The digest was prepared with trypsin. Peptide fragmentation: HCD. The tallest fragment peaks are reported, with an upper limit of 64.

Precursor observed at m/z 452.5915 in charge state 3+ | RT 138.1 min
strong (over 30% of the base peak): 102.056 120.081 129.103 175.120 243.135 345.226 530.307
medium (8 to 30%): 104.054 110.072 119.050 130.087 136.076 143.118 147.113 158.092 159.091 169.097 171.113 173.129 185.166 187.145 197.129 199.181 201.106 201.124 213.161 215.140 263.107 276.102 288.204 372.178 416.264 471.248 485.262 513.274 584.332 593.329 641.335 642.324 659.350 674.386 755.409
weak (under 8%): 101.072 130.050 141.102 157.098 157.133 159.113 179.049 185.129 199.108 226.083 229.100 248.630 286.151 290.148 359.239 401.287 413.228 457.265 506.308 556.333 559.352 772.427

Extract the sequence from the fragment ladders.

Precursor neutral mass is 1354.753 Da (m/z 452.5915, charge state 3+).

The y-ion series, read from the C-terminus, with a start of 19.018 (water plus a proton):
y1 175.120: +156.102 = R
y2 288.204: +113.084 = L/I
y3 345.226: +57.022 = G
y4 416.264: +71.038 = A
y5 530.307: +114.043 = N
y6 659.350: +129.043 = E
Beyond the last y ion, up to the whole peptide (MH+): 696.41 = a gap, left open

b fragments, read from the N-terminus, starting with one proton (1.007):
b2 243.135: +242.128 = possibly E + L/I, or K + N
b3 372.178: +129.043 = E
b4 485.262: +113.084 = L/I
b5 584.332: +99.070 = V

b 584.332 plus y 659.350 differs from the neutral mass plus two protons by 113.09 = L/I

Sequence with mass gaps: [gap 242.128]ELVLENAGLR. Any L could be I.

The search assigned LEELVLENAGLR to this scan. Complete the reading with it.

LE weighs 242.127, for the gap of 242.128.
The whole peptide comes to 1354.746 Da, against 1354.753 measured.

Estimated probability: 99%
Assignments:
m/z 175.120: y1
m/z 288.204: y2
m/z 345.226: y3
m/z 416.264: y4
m/z 530.307: y5
m/z 659.350: y6
m/z 243.135: b2
m/z 372.178: b3
m/z 485.262: b4
m/z 584.332: b5
m/z 158.092: y1-NH3
m/z 641.335: y6-H2O
m/z 642.324: y6-NH3
m/z 755.409: y7-NH3
m/z 215.140: a2
m/z 457.265: a4
m/z 556.333: a5
m/z 471.248: internal EELV
m/z 102.056: imm(E)